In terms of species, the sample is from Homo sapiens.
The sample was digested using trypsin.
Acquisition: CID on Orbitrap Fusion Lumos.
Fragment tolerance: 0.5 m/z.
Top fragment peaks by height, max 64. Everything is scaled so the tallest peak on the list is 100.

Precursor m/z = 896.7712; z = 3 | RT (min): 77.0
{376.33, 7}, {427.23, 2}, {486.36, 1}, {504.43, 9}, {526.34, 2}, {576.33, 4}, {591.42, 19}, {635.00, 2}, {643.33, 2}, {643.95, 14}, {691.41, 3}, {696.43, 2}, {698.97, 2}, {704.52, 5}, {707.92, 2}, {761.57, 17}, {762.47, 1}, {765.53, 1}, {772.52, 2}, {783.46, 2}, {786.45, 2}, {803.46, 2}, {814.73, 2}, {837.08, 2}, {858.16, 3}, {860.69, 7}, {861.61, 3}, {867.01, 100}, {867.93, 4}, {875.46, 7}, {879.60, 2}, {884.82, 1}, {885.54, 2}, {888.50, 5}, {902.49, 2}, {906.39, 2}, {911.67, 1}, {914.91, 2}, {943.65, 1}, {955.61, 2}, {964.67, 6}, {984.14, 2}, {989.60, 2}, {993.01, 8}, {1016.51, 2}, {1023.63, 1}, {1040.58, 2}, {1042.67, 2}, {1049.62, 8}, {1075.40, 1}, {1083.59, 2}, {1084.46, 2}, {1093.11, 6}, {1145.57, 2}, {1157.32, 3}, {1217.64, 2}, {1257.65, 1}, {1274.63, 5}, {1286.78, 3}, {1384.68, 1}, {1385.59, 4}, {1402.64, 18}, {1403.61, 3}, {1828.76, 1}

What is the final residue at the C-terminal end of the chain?
Lysine, symbol K.

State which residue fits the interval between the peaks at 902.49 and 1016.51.
Measured gap 114.02 versus residue mass 114.04: a match to asparagine (N).

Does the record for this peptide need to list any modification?
Yes. What should be reported: carbamidomethylation on C7 and a TMT 6/10/11-plex tag on K22.

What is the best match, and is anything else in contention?
LDVNSNC[Carbamidomethyl]VNEEQPEAEVGISQK[TMT6plex]
How sure: almost certain

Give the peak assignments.
376.33: y1
504.43: y2
591.42: y3
704.52: y4
761.57: y5
860.69: y6
1286.78: y10
643.95: y10++
707.92: y11++
643.33: b6
902.49: b8
1016.51: b9
1145.57: b10
1274.63: b11
1402.64: b12
914.91: b16++
964.67: b17++
993.01: b18++
1049.62: b19++
1093.11: b20++
1157.32: b21++
698.97: y11-H2O++
1385.59: b12-NH3
955.61: b17-H2O++
762.47: y5 M+1
861.61: y6 M+1
1403.61: b12 M+1

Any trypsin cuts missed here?
Missed cleavages: none.